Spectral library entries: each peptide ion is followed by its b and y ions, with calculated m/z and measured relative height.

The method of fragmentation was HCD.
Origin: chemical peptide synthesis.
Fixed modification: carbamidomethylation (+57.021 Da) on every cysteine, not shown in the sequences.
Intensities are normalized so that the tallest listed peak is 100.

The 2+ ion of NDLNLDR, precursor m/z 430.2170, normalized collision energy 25
175.119 14 y1
230.077 58 b2
259.140 1 y4(2+)
290.146 16 y2
315.682 3 y5(2+)
343.161 21 b3
373.196 1 y6(2+)
403.230 27 y3
457.204 3 b4
517.273 100 y4
570.288 1 b5
630.357 88 y5
745.384 24 y6

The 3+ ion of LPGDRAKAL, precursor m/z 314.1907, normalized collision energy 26
132.102 12 y1
203.139 12 y2
211.144 1 b2
279.690 1 y5(2+)
331.234 1 y3
337.203 1 y6(2+)
365.714 19 y7(2+)
369.716 1 b7(2+)
402.271 1 y4
405.235 8 b8(2+)
414.240 100 y8(2+)
558.372 3 y5
673.399 5 y6
730.421 31 y7

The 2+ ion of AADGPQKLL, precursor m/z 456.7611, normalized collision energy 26
132.102 64 y1
143.081 65 b2
245.186 13 y2
258.108 15 b3
299.700 31 y5(2+)
315.130 10 b4
328.211 11 y6(2+)
334.672 7 b7(2+)
373.281 20 y3
385.724 43 y7(2+)
391.214 8 b8(2+)
421.243 16 y8(2+)
501.340 4 y4
540.241 14 b6
598.392 46 y5
655.414 36 y6
668.336 46 b7
770.441 100 y7
781.420 54 b8
841.478 12 y8

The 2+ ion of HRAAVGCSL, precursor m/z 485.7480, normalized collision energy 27
110.071 8 imm. H
132.102 22 y1
219.134 74 y2
268.159 5 b5(2+)
294.167 15 b2
296.669 9 b6(2+)
365.204 4 b3
376.685 91 b7(2+)
379.165 14 y3
420.201 100 b8(2+)
436.186 9 y4
436.242 22 b4
535.310 61 b5
592.331 37 b6
606.292 1 y6
677.329 7 y7
752.362 66 b7
833.430 11 y8
839.394 19 b8